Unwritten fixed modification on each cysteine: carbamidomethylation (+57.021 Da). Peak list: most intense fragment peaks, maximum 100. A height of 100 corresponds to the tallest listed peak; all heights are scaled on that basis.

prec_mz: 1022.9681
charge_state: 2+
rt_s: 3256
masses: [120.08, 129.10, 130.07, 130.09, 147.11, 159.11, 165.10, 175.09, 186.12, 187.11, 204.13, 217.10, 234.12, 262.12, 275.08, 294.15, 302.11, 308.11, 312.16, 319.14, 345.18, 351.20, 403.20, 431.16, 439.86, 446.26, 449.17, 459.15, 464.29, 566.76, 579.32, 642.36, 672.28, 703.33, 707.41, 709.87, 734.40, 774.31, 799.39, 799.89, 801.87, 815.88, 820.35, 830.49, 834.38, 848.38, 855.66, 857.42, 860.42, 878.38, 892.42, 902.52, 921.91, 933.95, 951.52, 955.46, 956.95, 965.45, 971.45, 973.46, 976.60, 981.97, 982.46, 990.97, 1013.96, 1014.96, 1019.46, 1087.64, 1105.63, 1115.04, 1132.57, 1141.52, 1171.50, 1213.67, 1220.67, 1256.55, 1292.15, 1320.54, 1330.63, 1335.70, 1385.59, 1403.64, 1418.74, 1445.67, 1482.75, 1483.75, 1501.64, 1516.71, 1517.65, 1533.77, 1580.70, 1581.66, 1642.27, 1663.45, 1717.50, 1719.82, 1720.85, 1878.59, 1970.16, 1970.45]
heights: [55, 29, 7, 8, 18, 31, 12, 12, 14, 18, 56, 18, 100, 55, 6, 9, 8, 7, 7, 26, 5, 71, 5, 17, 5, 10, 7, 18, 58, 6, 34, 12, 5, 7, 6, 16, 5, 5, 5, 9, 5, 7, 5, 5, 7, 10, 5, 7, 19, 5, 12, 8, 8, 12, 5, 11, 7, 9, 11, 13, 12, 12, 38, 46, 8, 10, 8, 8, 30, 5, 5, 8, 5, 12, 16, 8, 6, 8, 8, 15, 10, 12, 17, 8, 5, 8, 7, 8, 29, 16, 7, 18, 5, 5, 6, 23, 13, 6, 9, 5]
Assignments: y1 = 147.11, y2 = 204.13, y3 = 351.20, y4 = 464.29, y5 = 579.32, y6 = 707.41, y8 = 976.60, y9 = 1105.63, y10 = 1220.67, y11 = 1335.70, y12 = 1482.75, y13++ = 799.39, y15++ = 892.42, b2 = 262.12, b3 = 319.14, b13 = 1581.66, y1-H2O = 129.10, y1-NH3 = 130.09, y2-H2O = 186.12, y2-NH3 = 187.11, y9-H2O = 1087.64, y13-CH4SO = 1533.77, y13-NH3 = 1580.70, y15-CH4SO = 1719.82, y15-CH4SO++ = 860.42, y16-H2O++ = 956.95, b3-NH3 = 302.11, b4-NH3 = 431.16, b11-H2O = 1320.54, b13-CH4SO = 1517.65, a2 = 234.12, precursor-CH4SO++ = 990.97, precursor-H2O++ = 1013.96, internal-FGED = 449.17, F immonium = 120.08, y13++ 13C = 799.89, y12 13C = 1483.75
Shortlist:
- NFGEDM(+15.99)DDERLKDLFGK | 0.99
Molecular formula: C87H133N23O32S | Monoisotopic mass: 2043.9208 Da | Bond coverage: 14 of 16 | Measured neutral mass: 2043.922 Da

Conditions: Sample source (organism): Homo sapiens. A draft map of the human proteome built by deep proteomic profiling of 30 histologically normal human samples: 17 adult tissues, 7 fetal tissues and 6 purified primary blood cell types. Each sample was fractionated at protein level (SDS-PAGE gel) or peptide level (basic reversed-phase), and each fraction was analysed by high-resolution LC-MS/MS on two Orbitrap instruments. Sample details: clinical group: histologically normal; time: fetal; material: ovary; extract: basic reversed-phase peptide fractionation; method: basic reversed-phase fractionation, LTQ Orbitrap Elite; fraction: 09. Digestion was done with trypsin. The peptide ions were fragmented by HCD.